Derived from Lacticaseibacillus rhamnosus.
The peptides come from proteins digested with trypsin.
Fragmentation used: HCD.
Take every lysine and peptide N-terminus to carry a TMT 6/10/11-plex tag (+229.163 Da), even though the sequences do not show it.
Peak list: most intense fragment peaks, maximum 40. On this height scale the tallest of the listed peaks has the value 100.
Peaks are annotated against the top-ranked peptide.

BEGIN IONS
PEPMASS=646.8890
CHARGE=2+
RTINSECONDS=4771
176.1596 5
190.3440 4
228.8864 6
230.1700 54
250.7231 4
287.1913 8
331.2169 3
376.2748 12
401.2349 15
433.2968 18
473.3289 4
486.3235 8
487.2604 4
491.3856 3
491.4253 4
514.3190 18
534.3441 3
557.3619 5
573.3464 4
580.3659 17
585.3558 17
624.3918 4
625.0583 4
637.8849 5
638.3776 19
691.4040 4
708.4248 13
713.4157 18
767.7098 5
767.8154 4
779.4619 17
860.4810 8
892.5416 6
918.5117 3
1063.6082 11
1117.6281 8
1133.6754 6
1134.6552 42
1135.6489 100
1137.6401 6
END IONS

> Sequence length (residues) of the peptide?
8 residues.

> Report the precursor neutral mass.
1291.763 Da = 2 × (m/z − 1.00728).

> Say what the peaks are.
m/z 230.1700: whole tag
m/z 287.1913: b1
m/z 376.2748: y1
m/z 401.2349: b2
m/z 433.2968: y2
m/z 486.3235: a3
m/z 514.3190: b3
m/z 557.3619: a4
m/z 580.3659: y3
m/z 585.3558: b4
m/z 637.8849: prec-H2O++
m/z 638.3776: prec-NH3++
m/z 691.4040: y4-NH3
m/z 708.4248: y4
m/z 713.4157: b5
m/z 779.4619: y5
m/z 860.4810: b6
m/z 892.5416: y6

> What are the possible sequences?
  GNLAQFGK [99%]

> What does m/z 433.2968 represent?
At m/z 433.2968: y2, corresponding to the last 2 residues (GK), charge 1+.

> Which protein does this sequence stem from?
ATP-dependent DNA helicase (pcrA, A0AAP8J3E3), residues 459 to 466.